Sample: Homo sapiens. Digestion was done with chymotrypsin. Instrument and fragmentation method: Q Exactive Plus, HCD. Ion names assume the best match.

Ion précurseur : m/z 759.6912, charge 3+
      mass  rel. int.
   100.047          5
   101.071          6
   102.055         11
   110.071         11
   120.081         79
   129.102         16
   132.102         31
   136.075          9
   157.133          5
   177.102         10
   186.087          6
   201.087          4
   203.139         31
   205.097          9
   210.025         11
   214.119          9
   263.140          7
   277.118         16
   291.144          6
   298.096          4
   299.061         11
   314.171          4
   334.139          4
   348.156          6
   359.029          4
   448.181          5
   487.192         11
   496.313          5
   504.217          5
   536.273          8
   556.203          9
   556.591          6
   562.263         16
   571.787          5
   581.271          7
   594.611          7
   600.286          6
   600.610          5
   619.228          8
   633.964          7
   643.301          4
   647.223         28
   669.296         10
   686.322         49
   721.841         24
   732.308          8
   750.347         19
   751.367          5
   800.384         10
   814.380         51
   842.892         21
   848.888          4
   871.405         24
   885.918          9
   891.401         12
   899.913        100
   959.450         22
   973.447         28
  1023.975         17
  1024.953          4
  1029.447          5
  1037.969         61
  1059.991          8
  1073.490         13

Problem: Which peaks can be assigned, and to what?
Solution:
  899.913 b19++
  120.081 immonium F
  1037.969 b21++
  814.380 b16++
  686.322 b13++
  132.102 y1
  203.139 y2
  973.447 b20++
  871.405 b18++
  721.841 b14++
  842.892 b17++
  750.347 b15++
  277.118 internal-FE
  1073.490 b22++
  891.401 b19-NH3++
  102.055 immonium E
  177.102 internal-GF-CO
  205.097 internal-GF
  536.273 y5
  101.071 immonium Q
  348.156 internal-FEA
  186.087 internal-GQ
  571.787 b10++
  1029.447 b21-NH3++
  334.139 internal-GFE
  201.087 internal-EA
  314.171 y3-H2O

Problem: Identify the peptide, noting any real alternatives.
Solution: RFQPAREGEAGGDAGQGGGFEAL, probability 0.99

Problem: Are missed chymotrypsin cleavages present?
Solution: 2 missed: after F2 and F20.

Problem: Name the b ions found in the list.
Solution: b10, b13, b14, b15, b16, b17, b18, b19, b20, b21 and b22.

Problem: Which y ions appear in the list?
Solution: y1, y2 and y5.